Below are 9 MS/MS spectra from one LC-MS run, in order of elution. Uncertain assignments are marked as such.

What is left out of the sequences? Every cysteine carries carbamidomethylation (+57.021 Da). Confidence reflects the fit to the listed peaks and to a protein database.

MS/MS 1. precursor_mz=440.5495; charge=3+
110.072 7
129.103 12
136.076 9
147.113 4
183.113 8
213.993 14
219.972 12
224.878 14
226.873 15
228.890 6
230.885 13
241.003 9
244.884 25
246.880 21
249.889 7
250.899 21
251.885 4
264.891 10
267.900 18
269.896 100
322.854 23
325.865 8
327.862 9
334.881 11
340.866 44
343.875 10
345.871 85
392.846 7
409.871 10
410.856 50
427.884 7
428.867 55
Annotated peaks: no assignments
Best candidate: no confident match

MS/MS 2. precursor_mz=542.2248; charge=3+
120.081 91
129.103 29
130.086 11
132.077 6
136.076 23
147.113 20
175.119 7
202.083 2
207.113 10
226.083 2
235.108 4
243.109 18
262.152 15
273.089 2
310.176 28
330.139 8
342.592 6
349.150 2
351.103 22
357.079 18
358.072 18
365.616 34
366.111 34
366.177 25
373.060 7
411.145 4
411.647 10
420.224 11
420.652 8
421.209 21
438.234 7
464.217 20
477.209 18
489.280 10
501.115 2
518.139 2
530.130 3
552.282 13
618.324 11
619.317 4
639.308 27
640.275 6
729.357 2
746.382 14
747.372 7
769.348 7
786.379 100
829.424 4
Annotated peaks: no assignments
Best candidate: no confident match

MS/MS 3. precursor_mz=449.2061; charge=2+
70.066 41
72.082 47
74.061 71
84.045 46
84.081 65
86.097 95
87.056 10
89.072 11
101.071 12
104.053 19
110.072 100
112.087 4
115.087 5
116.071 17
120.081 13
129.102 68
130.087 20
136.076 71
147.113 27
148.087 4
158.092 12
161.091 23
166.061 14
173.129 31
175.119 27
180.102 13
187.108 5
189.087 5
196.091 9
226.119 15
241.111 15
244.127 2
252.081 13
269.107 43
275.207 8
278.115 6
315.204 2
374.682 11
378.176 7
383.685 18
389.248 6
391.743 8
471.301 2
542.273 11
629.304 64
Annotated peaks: 175.119 = y(1)+ +R | 542.273 = y(4)+ +FGY | 629.304 = y(5)+ +S | 383.685 = y(6)++ +H | 269.107 = b(2)+ +MH | 158.092 = y(1)-NH3+ | 378.176 = y(3)-NH3+ | 374.682 = y(6)-H2O++ | 241.111 = a(2)+ | 104.053 = imm(M) | 110.072 = imm(H) | 112.087 = imm(R-NH3) | 120.081 = imm(F) | 136.076 = imm(Y)
Best candidate: MHSFGYR
ID confidence: 0.80
Lower-ranked matches: anything else - 0.20

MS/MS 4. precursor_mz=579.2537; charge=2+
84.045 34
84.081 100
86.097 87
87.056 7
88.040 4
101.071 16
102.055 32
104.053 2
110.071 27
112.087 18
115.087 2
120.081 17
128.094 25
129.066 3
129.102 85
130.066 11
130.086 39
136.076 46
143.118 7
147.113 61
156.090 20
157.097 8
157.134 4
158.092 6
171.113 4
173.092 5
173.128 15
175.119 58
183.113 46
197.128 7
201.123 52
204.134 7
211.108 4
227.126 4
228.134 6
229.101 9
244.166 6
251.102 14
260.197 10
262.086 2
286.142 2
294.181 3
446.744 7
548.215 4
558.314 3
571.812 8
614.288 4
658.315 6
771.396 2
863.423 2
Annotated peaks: no assignments
Best candidate: unidentified

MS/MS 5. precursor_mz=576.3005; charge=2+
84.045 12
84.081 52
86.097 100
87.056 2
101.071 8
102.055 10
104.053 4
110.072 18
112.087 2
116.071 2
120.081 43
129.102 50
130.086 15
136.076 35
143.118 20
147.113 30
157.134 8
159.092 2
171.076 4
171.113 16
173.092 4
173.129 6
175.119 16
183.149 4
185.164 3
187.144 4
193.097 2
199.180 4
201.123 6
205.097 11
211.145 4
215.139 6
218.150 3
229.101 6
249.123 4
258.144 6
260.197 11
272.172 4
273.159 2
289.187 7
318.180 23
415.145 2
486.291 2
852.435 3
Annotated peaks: 147.113 = y(1)+ +K | 218.150 = y(2)+ +A | 289.187 = y(3)+ +A | 171.113 = b(2)+ +VA | 129.102 = y(1)-H2O+ | 130.086 = y(1)-NH3+ | 201.123 = y(2)-NH3+ | 143.118 = a(2)+ | 84.045 = imm(E-H2O) | 84.081 = imm(K-NH3) | 86.097 = imm(L/I) | 102.055 = imm(E) | 120.081 = imm(F)
Best candidate: VAETSDFIAAK
ID confidence: 0.60
Lower-ranked matches: anything else - 0.40

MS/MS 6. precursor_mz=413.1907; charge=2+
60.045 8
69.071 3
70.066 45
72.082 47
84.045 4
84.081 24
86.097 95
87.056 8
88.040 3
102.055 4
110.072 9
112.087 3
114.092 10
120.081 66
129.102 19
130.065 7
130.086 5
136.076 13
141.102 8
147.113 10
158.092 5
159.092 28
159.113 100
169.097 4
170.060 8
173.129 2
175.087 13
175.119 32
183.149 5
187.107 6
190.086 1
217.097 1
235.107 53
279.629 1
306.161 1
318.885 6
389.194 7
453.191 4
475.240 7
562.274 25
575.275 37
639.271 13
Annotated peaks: no assignments
Best candidate: unassigned

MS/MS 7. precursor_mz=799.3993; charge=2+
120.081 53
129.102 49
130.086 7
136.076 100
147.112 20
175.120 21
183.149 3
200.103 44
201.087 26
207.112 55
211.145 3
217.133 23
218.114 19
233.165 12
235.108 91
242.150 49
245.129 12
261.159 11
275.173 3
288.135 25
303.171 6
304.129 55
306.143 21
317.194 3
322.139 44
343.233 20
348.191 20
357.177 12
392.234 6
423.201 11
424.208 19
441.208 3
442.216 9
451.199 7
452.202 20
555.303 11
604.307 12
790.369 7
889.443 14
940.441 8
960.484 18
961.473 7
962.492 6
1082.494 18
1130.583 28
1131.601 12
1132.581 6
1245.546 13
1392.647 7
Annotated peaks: no assignments
Best candidate: no peptide assigned

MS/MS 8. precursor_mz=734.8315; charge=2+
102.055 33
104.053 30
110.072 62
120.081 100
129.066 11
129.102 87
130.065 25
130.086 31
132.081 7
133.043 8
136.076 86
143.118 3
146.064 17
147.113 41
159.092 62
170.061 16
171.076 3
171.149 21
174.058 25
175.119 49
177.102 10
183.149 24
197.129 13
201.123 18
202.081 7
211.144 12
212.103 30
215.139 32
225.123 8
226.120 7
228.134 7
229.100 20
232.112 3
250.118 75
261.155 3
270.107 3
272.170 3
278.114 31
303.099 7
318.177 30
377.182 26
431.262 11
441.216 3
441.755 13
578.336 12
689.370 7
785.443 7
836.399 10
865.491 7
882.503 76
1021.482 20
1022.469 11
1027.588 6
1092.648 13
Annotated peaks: 147.113 = y(1)+ +K | 261.155 = y(2)+ +N | 318.177 = y(3)+ +G | 431.262 = y(4)+ +L | 578.336 = y(5)+ +F | 174.058 = b(1)+ +[Acetyl]-M | 303.099 = b(2)+ +E | 129.102 = y(1)-H2O+ | 130.086 = y(1)-NH3+ | 689.370 = y(6)-NH3+ | 146.064 = a(1)+ | 102.055 = imm(E) | 104.053 = imm(M) | 120.081 = imm(F) | 133.043 = imm(C(cam))
Best candidate: [Acetyl]-MESNCVQFLGNK
ID confidence: 0.80
Lower-ranked matches: anything else - 0.20

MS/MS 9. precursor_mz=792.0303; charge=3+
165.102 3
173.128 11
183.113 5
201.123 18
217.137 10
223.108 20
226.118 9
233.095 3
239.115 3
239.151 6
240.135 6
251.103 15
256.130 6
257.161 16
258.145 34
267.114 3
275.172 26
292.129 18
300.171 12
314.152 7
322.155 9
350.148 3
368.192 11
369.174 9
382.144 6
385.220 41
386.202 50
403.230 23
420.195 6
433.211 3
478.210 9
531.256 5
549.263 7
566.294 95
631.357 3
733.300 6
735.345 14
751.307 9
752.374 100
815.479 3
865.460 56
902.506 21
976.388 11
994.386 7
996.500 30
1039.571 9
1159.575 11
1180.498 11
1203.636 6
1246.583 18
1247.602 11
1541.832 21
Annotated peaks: no assignments
Best candidate: unknown

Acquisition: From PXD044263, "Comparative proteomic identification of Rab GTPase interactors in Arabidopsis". Taxon: Arabidopsis thaliana. Liquid-grown seedling roots treated with NAA; DTSSP crosslinking, microsome solubilisation in CHAPS, anti-GFP magnetic bead co-IP; short SDS-PAGE, in-gel trypsin digestion; C18 nanoLC 60 min gradient, Q Exactive HF, top-12 HCD. Enzyme used for proteolysis: trypsin.